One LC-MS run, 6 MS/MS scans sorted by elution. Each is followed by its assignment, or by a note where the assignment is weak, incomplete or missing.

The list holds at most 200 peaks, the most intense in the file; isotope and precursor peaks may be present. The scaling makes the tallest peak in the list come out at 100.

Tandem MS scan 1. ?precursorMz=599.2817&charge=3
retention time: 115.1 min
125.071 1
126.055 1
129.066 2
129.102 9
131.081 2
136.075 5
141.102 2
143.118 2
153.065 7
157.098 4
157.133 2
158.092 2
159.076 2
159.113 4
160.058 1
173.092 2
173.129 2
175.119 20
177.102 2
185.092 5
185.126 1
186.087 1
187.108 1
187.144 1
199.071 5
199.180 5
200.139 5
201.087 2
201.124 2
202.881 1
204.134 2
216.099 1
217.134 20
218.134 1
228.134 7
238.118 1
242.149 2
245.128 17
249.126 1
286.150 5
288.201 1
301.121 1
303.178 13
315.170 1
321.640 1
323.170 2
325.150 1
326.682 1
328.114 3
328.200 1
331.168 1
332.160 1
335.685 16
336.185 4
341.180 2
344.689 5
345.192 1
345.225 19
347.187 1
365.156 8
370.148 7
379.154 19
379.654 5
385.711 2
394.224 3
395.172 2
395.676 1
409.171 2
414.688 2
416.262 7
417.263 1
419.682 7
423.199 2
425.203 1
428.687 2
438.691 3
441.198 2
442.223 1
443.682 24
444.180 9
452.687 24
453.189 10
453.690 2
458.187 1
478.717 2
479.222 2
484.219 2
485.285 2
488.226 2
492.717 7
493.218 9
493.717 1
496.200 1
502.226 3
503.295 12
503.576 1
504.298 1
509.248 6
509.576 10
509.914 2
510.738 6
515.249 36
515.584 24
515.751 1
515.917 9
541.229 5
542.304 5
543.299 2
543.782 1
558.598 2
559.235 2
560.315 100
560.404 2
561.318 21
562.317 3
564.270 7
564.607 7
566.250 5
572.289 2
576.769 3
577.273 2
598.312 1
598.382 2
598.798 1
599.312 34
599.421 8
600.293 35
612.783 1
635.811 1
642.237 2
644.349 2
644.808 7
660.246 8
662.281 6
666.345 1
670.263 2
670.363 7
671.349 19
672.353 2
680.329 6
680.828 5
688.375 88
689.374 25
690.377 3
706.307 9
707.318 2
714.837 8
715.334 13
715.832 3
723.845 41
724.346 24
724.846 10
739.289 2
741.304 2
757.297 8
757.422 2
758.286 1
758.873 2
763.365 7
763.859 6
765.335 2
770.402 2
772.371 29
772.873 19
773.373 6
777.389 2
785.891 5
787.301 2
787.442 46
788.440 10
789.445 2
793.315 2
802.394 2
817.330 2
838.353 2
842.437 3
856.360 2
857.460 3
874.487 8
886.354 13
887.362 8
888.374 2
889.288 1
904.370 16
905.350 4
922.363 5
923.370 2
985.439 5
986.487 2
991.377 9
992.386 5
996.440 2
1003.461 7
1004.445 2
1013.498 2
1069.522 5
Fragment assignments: y(1) +R (175.119); y(2) +Q (303.178); y(3) +I (416.262); y(4) +S (503.295); y(5) +G (560.315); y(6) +Q (688.375); y(6)^2 (344.689); y(7) +V (787.442); y(7)^2 (394.224); b(2) +FP (245.128); b(3) +S (332.160); b(6) +ASD[Carbamidomethyl] (662.281); b(7) +M (793.315); b(8) +E (922.363); y(1)-NH3 (158.092); y(2)-NH3 (286.150); y(4)-H2O (485.285); y(5)-H2O (542.304); y(6)-H2O (670.363); y(6)-NH3 (671.349); y(6)-H2O^2 (335.685); y(7)-NH3^2 (385.711); y(9)-NH3 (986.487); y(11)-H2O^2 (644.808); y(13)-H2O^2 (723.845); b(9)-H2O (991.377); a(2) (217.134); internal SA-CO (131.081); internal PS-CO (157.098); internal SA (159.076); internal SV-CO (159.113); internal SI-CO (173.129); internal PS (185.092); internal QG (186.087); internal SV (187.108); internal VQ-CO (200.139); internal SI (201.124); internal VQ (228.134); internal IQ (242.149); y(6)-H2O^2 M+1 (336.185); y(6)^2 M+1 (345.192); y(3) M+1 (417.263); y(4) M+1 (504.298); y(5) M+1 (561.318); y(5) M+2 (562.317); y(6)-NH3 M+1 (672.353); y(6) M+1 (689.374); y(6) M+2 (690.377); y(13)-H2O^2 M+1 (724.346); y(13)-H2O^2 M+2 (724.846); y(7) M+1 (788.440); y(7) M+2 (789.445); b(8) M+1 (923.370); b(9)-H2O M+1 (992.386)
Top hit: FPSASD[Carbamidomethyl]MESVQGSIQR
Reliability: 0.45
Other possibilities: [Carbamidomethyl]-FPSASDMESVQGSIQR (confidence 0.20); FPSASDM[Carbamidomethyl]ESVQGSIQR (confidence 0.05); something unlisted (confidence 0.30)
Precursor neutral mass: 1794.823 Da

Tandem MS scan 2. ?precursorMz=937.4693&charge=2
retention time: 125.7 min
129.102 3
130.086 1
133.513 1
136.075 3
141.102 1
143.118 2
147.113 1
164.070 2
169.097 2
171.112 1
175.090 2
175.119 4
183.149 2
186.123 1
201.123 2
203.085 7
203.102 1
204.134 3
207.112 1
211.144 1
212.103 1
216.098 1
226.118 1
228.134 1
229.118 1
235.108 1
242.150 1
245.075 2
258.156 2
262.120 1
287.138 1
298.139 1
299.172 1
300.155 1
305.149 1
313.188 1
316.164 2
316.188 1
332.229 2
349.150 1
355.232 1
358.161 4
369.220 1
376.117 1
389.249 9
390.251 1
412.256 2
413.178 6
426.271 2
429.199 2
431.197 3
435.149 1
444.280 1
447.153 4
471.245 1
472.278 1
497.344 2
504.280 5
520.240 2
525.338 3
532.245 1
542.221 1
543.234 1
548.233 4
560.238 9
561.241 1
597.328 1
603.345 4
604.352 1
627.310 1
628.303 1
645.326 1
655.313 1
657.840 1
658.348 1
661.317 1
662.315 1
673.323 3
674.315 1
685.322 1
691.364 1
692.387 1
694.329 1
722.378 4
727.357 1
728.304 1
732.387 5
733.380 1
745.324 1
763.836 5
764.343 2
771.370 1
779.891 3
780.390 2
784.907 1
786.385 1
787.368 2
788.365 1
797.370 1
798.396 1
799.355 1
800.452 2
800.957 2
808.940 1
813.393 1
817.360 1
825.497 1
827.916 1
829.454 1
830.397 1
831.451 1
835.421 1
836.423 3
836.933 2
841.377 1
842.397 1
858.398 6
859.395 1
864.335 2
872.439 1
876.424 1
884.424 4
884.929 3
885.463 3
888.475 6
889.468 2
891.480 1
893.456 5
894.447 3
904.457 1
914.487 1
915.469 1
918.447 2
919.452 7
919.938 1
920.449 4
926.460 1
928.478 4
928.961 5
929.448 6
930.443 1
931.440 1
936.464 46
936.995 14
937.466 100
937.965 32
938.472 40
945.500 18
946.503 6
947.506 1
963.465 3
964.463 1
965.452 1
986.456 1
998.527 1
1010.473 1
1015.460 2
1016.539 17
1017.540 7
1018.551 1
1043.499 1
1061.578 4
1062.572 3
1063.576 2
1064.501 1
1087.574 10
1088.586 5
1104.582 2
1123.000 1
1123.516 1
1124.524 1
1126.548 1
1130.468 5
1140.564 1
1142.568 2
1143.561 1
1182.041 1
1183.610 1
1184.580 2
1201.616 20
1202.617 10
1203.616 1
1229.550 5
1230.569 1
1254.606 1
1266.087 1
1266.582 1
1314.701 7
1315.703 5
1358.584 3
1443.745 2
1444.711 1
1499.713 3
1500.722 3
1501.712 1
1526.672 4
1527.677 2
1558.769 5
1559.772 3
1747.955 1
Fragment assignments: y(1) +K (147.113); y(2) +K[Carbamidomethyl] (332.229); y(3) +G (389.249); y(4) +D (504.280); y(5) +V (603.345); y(6) +E (732.387); y(7) +V (831.451); y(8) +G (888.475); y(9) +G (945.500); y(10) +A (1016.539); y(11) +A (1087.574); y(12) +N (1201.616); y(13) +I (1314.701); y(14) +E (1443.745); y(14)^2 (722.378); y(15) +D (1558.769); y(15)^2 (779.891); y(16)^2 +I (836.423); b(2) +MA (203.085); b(3) +I (316.164); b(4) +D (431.197); b(5) +E (560.238); b(6) +I (673.323); b(7) +N (787.368); b(8) +A (858.398); b(9) +A (929.448); b(10) +G (986.456); b(11) +G (1043.499); b(12) +V (1142.568); y(1)-H2O (129.102); y(1)-NH3 (130.086); y(10)-H2O (998.527); y(12)-H2O (1183.610); y(12)-NH3 (1184.580); y(15)-NH3^2 (771.370); y(16)-NH3^2 (827.916); b(4)-H2O (413.178); b(5)-H2O (542.221); b(6)-H2O (655.313); b(8)-NH3 (841.377); a(2) (175.090); a(5) (532.245); a(6) (645.326); precursor-H2O^2 (928.478); precursor-NH3^2 (928.961); precursor^2 (937.466); internal ID-CO (201.123); internal IN (228.134); internal ID (229.118); internal DE (245.075); internal INA (299.172); internal AID (300.155); internal IDE (358.161); internal AIDE (429.199); internal IDEI (471.245); y(3) M+1 (390.251); b(5) M+1 (561.241); y(5) M+1 (604.352); y(15)^2 M+1 (780.390); b(7) M+1 (788.365); b(8) M+1 (859.395); b(9) M+1 (930.443); b(9) M+2 (931.440); precursor^2 M+1 (937.965); precursor^2 M+2 (938.472); y(9) M+1 (946.503); y(9) M+2 (947.506); y(10) M+1 (1017.540); y(10) M+2 (1018.551); y(11) M+1 (1088.586); y(12) M+1 (1202.617); y(12) M+2 (1203.616); y(13) M+1 (1315.703); y(15) M+1 (1559.772)
Top hit: MAIDEINAAGGVEVDGK[Carbamidomethyl]K
Reliability: 0.75
Other possibilities: something unlisted (confidence 0.25)
Precursor neutral mass: 1872.924 Da

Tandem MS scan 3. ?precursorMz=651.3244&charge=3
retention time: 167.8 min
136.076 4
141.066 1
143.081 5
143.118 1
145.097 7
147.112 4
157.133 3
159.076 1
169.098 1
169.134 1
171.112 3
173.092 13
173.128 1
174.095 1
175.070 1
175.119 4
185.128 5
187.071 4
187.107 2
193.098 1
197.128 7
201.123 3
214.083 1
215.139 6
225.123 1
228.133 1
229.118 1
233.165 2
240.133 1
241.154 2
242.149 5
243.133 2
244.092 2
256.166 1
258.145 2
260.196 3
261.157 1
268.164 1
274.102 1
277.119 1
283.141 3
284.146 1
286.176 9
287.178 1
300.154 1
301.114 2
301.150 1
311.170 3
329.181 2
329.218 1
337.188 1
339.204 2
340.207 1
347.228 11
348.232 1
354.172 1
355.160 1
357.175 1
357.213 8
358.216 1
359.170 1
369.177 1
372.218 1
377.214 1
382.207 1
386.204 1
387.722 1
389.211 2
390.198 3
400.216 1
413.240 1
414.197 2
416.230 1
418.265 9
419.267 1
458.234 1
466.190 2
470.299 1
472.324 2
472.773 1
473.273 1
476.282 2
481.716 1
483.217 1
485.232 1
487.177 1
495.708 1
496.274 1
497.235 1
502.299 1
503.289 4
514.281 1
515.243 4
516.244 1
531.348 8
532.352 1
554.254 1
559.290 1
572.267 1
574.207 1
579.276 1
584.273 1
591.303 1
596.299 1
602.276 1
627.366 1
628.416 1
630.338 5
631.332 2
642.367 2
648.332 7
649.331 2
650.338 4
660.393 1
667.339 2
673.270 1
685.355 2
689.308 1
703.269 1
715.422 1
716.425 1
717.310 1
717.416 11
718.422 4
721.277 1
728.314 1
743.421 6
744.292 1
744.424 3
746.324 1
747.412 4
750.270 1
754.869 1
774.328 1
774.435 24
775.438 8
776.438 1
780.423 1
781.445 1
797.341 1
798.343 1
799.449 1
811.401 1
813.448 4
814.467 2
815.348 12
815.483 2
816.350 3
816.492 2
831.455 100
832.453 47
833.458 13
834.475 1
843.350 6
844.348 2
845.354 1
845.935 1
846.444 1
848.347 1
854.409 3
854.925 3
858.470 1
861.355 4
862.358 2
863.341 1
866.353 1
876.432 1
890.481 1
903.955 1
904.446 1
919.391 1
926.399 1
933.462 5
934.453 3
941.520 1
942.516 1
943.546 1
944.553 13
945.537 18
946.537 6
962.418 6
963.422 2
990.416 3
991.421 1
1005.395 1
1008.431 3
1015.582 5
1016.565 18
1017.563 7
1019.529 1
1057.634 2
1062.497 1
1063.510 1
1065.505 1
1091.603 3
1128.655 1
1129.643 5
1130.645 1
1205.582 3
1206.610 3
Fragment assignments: y(1) +K (147.112); y(2) +L (260.196); y(3) +S (347.228); y(4) +A (418.265); y(5) +L (531.348); y(6) +E (660.393); y(7) +G (717.416); y(8) +G (774.435); y(8)^2 (387.722); y(9) +G (831.455); y(9)^2 (416.230); y(10)^2 +I (472.773); y(11) +F (1091.603); b(2) +AA (143.081); b(3) +V (242.149); b(4) +S (329.181); b(5) +A (400.216); b(6) +D (515.243); b(7) +S (602.276); b(8) +S[Formyl] (717.310); b(9) +G (774.328); b(10) +S (861.355); b(11) +F (1008.431); y(3)-H2O (329.218); y(4)-NH3^2 (201.123); y(9)-H2O (813.448); y(14)-NH3^2 (667.339); b(4)-H2O (311.170); b(5)-H2O (382.207); b(6)-H2O (497.235); b(7)-H2O (584.273); b(10)-H2O (843.350); b(11)-H2O (990.416); a(8) (689.308); internal SA-H2O (141.066); internal AV-CO (143.118); internal LA-CO (157.133); internal SA (159.076); internal VS-H2O (169.098); internal AV (171.112); internal LA (185.128); internal AD (187.071); internal VS (187.107); internal EL-CO (215.139); internal EL-H2O (225.123); internal IGG (228.133); internal FI-CO (233.165); internal AVS-H2O (240.133); internal EL (243.133); internal GGE (244.092); internal AVS (258.145); internal FI (261.157); internal SAD (274.102); internal GEL (300.154); internal GGGE (301.114); internal GGEL (357.175); y(3) M+1 (348.232); y(4) M+1 (419.267); y(10)^2 M+1 (473.273); b(6) M+1 (516.244); y(5) M+1 (532.352); y(7) M+1 (718.422); y(8) M+1 (775.438); y(8) M+2 (776.438); y(9) M+1 (832.453); y(9) M+2 (833.458); b(10)-H2O M+1 (844.348); b(10)-H2O M+2 (845.354); b(10) M+1 (862.358); b(11)-H2O M+1 (991.421)
Top hit: AAVSADSS[Formyl]GSFIGGGELASLK
Reliability: 0.35
Other possibilities: AAVSADS[Formyl]SGSFIGGGELASLK (confidence 0.35); AAVSADSSGS[Formyl]FIGGGELASLK (confidence 0.20)
Precursor neutral mass: 1950.951 Da

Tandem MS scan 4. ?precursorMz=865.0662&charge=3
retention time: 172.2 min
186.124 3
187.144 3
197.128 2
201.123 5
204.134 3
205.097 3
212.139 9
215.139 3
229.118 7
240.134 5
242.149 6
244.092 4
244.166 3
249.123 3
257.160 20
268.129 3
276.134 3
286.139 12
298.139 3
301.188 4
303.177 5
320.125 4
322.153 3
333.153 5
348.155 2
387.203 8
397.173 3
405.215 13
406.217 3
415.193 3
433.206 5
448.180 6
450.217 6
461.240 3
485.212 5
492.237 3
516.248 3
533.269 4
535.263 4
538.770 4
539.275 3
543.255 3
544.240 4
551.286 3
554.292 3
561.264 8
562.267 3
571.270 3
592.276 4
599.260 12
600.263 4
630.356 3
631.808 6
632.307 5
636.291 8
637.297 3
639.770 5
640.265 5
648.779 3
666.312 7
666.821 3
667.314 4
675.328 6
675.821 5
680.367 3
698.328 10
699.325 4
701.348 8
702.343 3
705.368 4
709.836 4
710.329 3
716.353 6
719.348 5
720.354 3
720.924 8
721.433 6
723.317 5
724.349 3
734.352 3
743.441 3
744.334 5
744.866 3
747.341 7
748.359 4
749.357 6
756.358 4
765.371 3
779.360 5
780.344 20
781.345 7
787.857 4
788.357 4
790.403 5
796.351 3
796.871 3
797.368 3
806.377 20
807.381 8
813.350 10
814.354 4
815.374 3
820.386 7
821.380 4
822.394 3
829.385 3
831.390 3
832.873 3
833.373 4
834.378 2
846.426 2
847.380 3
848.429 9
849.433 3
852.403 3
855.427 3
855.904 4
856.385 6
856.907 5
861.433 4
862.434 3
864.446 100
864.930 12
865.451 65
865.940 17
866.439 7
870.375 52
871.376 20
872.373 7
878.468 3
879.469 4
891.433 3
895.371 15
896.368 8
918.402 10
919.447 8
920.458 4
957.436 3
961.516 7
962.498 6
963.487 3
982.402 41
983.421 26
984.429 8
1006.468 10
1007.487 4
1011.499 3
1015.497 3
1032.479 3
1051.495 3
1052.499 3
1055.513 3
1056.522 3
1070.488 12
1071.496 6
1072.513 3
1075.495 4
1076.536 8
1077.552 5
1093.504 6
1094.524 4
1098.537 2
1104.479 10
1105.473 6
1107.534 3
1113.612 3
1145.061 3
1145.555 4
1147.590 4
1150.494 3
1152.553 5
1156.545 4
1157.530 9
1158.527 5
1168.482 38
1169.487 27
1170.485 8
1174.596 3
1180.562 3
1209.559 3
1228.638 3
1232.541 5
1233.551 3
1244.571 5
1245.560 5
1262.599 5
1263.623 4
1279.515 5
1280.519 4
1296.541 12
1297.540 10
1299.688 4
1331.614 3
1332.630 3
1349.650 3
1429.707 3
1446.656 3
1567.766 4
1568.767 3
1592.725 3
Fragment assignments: y(2) +M[Oxidation]R (322.153); y(3) +Y (485.212); y(4) +N (599.260); y(5) +V (698.328); y(6) +D (813.350); y(7) +G (870.375); y(8)^2 +L (492.237); y(9) +S (1070.488); y(10) +S (1157.530); y(11) +S (1244.571); y(12) +S (1331.614); b(2) +AK[Carbamidomethyl] (257.160); b(5) +PAE (554.292); b(6) +F (701.348); b(7) +F (848.429); b(8) +L (961.516); b(9) +D (1076.536); b(9)^2 (538.770); b(10) +A (1147.590); b(11) +D (1262.599); b(11)^2 (631.808); b(12) +S (1349.650); b(12)^2 (675.328); y(4)-CH4SO (535.263); y(6)-CH4SO (749.357); y(7)-CH4SO (806.377); y(9)-H2O (1052.499); y(11)-CH4SO (1180.562); b(2)-NH3 (240.134); b(7)-NH3 (831.390); b(12)-NH3 (1332.630); b(12)-H2O^2 (666.312); b(13)-H2O^2 (709.836); b(13)-NH3^2 (710.329); b(15)-H2O (1592.725); b(15)-H2O^2 (796.871); b(15)-NH3^2 (797.368); internal LGD (286.139); internal PAE (298.139); internal AEF (348.155); internal PAEFF (592.276); b(9)^2 M+1 (539.275); y(4) M+1 (600.263); b(11)^2 M+1 (632.307); y(7)-CH4SO M+1 (807.381); y(6) M+1 (814.354); b(7) M+1 (849.433); y(7) M+1 (871.376); y(7) M+2 (872.373); y(9) M+1 (1071.496); y(10) M+1 (1158.527)
Top hit: AK[Carbamidomethyl]PAEFFLDADSSSSLGDVNYM[Oxidation]R
Reliability: 0.45
Other possibilities: [Carbamidomethyl]-AKPAEFFLDADSSSSLGDVNYM[Oxidation]R (confidence 0.20); something unlisted (confidence 0.35)
Precursor neutral mass: 2592.177 Da

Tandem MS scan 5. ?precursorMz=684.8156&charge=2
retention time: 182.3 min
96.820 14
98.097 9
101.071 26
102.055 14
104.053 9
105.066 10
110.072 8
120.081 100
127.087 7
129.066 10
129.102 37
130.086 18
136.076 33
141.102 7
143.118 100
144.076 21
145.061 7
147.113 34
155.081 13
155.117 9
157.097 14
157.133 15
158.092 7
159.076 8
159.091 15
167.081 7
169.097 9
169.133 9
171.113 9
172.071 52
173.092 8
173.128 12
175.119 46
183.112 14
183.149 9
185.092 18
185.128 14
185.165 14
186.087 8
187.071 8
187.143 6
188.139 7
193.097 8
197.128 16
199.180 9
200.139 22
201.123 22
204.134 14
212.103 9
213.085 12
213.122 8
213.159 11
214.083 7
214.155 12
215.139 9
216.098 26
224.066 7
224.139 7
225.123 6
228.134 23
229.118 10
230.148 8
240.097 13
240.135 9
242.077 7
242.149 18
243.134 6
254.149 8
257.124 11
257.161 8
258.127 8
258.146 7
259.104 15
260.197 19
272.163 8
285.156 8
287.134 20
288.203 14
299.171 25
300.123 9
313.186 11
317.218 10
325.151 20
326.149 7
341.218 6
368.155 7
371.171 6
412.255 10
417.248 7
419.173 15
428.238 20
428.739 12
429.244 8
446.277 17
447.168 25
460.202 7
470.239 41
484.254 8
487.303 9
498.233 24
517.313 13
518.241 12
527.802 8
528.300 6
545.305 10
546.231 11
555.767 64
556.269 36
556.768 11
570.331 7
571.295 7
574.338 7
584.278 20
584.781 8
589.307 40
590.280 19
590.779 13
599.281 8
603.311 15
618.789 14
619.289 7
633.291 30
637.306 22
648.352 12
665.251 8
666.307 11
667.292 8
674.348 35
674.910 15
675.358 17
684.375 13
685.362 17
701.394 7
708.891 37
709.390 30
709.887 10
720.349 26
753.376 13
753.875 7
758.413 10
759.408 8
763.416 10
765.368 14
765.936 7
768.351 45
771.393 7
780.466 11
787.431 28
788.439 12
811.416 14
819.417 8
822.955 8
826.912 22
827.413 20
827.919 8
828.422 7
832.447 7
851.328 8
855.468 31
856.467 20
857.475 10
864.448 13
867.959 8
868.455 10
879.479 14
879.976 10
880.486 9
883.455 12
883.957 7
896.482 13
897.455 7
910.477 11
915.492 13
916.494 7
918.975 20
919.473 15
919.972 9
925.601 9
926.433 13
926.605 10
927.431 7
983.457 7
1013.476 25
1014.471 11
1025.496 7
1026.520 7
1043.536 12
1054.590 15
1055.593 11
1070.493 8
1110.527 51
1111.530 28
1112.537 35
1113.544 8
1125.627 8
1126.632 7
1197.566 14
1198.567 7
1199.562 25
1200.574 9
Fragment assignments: none made
Top hit: none found
Precursor neutral mass: 1367.617 Da

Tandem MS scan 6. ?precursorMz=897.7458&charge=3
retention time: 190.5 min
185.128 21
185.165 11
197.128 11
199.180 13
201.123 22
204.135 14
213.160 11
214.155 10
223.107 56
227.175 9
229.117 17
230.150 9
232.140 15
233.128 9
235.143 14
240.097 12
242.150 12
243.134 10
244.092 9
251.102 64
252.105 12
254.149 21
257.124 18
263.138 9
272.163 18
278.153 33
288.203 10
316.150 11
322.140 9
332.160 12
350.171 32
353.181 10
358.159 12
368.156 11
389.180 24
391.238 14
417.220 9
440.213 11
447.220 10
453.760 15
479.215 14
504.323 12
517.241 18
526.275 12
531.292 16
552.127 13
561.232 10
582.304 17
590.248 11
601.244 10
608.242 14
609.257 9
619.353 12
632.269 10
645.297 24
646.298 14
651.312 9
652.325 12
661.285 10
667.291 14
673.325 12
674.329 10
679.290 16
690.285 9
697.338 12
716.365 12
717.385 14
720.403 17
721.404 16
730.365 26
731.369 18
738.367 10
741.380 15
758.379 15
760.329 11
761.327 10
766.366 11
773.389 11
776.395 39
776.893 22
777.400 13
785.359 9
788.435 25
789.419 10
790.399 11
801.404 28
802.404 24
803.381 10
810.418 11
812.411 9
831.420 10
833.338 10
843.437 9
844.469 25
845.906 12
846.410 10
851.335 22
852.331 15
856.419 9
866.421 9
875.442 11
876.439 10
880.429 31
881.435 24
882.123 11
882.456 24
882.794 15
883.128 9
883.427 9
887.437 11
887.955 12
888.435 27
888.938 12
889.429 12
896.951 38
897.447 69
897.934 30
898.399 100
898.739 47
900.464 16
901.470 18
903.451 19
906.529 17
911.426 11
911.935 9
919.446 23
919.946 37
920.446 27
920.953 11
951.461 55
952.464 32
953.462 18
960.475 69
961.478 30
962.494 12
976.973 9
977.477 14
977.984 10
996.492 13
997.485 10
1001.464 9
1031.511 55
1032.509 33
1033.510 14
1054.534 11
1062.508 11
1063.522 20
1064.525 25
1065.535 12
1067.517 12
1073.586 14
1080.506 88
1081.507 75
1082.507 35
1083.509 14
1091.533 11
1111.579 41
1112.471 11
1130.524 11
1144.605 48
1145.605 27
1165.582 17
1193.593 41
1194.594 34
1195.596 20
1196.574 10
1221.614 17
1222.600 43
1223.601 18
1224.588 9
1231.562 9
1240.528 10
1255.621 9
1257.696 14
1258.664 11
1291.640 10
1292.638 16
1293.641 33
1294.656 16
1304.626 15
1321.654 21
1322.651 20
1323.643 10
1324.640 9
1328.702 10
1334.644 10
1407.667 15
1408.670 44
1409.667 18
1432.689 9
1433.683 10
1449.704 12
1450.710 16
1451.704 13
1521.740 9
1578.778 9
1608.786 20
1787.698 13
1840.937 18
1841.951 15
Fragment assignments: y(2) +MK (278.153); y(3) +I (391.238); y(4) +L (504.323); y(5) +D (619.353); y(6) +T (720.403); y(7) +C[Carbamidomethyl] (880.429); y(8) +A (951.461); y(9) +E (1080.506); y(10) +I (1193.593); y(11) +Q (1321.654); y(12) +Q (1449.704); y(15)^2 +PYQ (919.446); y(16)^2 +D (976.973); b(2) +SY (251.102); b(3) +V (350.171); b(4) +E (479.215); b(6) +EA (679.290); b(8) +GD (851.335); y(9)-H2O (1062.508); y(11)-NH3 (1304.626); y(11)-H2O^2 (652.325); y(12)-NH3 (1432.689); b(3)-H2O (332.160); b(5)-H2O (590.248); b(6)-H2O (661.285); b(8)-H2O (833.338); a(2) (223.107); internal AGD (244.092); internal VEE (358.159); internal PYQ (389.180); internal PYQQ (517.241); internal PYQQQ (645.297); internal PYQQQI (758.379); b(2) M+1 (252.105); internal PYQQQ M+1 (646.298); y(6) M+1 (721.404); b(8) M+1 (852.331); y(7) M+1 (881.435); y(15)^2 M+1 (919.946); y(15)^2 M+2 (920.446); y(15)^2 M+3 (920.953); y(8) M+1 (952.464); y(8) M+2 (953.462); y(16)^2 M+1 (977.477); y(16)^2 M+2 (977.984); y(9) M+1 (1081.507); y(9) M+2 (1082.507); y(9) M+3 (1083.509); y(10) M+1 (1194.594); y(10) M+2 (1195.596); y(11) M+1 (1322.651); y(11) M+2 (1323.643); y(11) M+3 (1324.640); y(12)-NH3 M+1 (1433.683); y(12) M+1 (1450.710); y(12) M+2 (1451.704)
Top hit: SYVEEAGDPYQQQIEAC[Carbamidomethyl]TDLIMK picked at isotope +3
Reliability: 0.98
Bonds covered: 17 of 22 | Precursor neutral mass: 2690.216 Da (M+3 peak)

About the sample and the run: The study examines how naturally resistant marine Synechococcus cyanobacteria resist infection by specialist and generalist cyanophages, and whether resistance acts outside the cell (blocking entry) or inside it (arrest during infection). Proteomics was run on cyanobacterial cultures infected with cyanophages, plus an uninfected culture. Recorded for this sample: organism: Synechococcus; treatment: uninfected. Proteins were digested with trypsin. Mass spectrometer Q Exactive, fragmentation HCD.